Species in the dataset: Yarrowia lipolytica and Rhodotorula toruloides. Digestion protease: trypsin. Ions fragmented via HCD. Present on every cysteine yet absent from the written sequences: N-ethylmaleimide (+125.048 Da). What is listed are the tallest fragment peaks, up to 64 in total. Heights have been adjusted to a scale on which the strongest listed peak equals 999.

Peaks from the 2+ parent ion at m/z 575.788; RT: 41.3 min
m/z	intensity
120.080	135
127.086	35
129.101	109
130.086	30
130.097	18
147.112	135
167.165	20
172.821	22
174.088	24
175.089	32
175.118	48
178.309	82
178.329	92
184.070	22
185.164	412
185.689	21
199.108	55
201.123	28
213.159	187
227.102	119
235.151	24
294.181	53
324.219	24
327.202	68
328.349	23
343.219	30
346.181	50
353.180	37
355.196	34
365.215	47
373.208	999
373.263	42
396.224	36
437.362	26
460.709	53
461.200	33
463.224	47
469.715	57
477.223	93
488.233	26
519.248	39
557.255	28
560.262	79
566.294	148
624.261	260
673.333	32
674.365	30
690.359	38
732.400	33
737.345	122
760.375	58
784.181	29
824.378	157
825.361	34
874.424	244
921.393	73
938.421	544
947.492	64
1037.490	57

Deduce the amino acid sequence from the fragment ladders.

The precursor, m/z 575.788 with charge state 2+, has neutral mass 1149.561 Da.

Beginning at water plus a proton (19.018), read the y ions from the C-terminus:
y1 175.118: +156.100 = R
y3 346.181: +171.063 = a gap (could be G + N, in either order)
y4 477.223: +131.042 = M
y5 624.261: +147.038 = M(+15.99)
y6 737.345: +113.084 = L/I
y7 824.378: +87.033 = S
y8 938.421: +114.043 = N
y9 1037.490: +99.069 = V
Step from the final y ion to the whole peptide (MH+): 113.08 = L/I

b ladder from the N-terminus, baseline proton = 1.007:
b2 213.159: +212.152 = a gap (could be L/I + V, in either order)
b3 327.202: +114.043 = N
b? 674.365: +347.163 = an unassigned stretch

These steps get as far as LVNSLM(ox)M[gap 171.063]R, leaving the gaps open. Leu and Ile weigh the same, so both are written L.

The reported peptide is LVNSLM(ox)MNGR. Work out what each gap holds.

NG weighs 171.064, for the gap of 171.063.
The whole peptide comes to 1149.563 Da, against 1149.561 measured.

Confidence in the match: probable, 95%
What each peak is: 175.118 (y1+) | 185.164 (a2+) | 201.123 (internal SL) | 213.159 (b2+) | 327.202 (b3+) | 346.181 (y3+) | 396.224 (b4-H2O+) | 460.709 (y8-H2O++) | 461.200 (y8-NH3++) | 469.715 (y8++) | 477.223 (y4+) | 519.248 (y9++) | 560.262 (y5-CH4SO+) | 624.261 (y5+) | 674.365 (b6+) | 737.345 (y6+) | 760.375 (y7-CH4SO+) | 824.378 (y7+) | 874.424 (y8-CH4SO+) | 921.393 (y8-NH3+) | 938.421 (y8+) | 1037.490 (y9+)